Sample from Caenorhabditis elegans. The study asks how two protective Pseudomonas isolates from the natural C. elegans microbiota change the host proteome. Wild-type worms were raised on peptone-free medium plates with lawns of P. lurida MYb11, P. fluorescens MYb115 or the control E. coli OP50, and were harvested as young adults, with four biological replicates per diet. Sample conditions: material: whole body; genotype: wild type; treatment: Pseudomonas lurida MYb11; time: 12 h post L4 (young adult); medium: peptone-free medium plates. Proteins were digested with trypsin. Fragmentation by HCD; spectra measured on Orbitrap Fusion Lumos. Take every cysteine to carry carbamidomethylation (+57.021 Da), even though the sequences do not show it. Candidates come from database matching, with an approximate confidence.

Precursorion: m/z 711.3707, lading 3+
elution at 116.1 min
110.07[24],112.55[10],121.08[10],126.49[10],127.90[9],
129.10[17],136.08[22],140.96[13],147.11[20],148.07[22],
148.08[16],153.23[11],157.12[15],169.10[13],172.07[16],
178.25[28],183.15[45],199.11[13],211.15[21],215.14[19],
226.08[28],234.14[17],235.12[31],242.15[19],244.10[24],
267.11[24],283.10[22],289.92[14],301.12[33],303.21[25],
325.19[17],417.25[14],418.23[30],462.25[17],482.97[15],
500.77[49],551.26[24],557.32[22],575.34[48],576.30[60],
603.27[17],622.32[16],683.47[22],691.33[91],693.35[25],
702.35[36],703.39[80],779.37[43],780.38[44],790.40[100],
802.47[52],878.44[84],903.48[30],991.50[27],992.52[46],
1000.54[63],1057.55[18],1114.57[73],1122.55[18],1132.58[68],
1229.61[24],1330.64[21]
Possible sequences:
- HPNLLQVTDGGPLVDGTN[Deamidated]GVK (95%)
PTMs: deamidation on N18
Molecular formula: C92H150N26O32
Calculated monoisotopic mass: 2131.0909 Da
Matched intensity: 56%
Bond coverage: 15 of 20
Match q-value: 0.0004
Source protein: Anamorsin homolog (T20B12.7, P41847)
Location: 10-30
Neutral mass: 2131.090 Da
Order not shown by the fragments: H1-P2, N3-L4, T8-D9, G16-T17, G19-V20
Explained peaks: 147.11 -> y1+ +K; 303.21 -> y3+ +GV; 418.23 -> y4+ +N[Deamidated]; 576.30 -> y6+ +GT; 691.33 -> y7+ +D; 790.40 -> y8+ +V; 903.48 -> y9+ +L; 1000.54 -> y10+ +P; 500.77 -> y10++; 1057.55 -> y11+ +G; 1114.57 -> y12+ +G; 1330.64 -> y14+ +TD; 235.12 -> b2+ +HP; 462.25 -> b4+ +NL; 575.34 -> b5+ +L; 703.39 -> b6+ +Q; 802.47 -> b7+ +V; 1132.58 -> b11+; 1229.61 -> b12+ +P; 129.10 -> y1-H2O+; 557.32 -> b5-H2O+; 183.15 -> int(PL-CO); 211.15 -> int(PL); 242.15 -> int(LQ); 325.19 -> int(PNL); 110.07 -> immonium H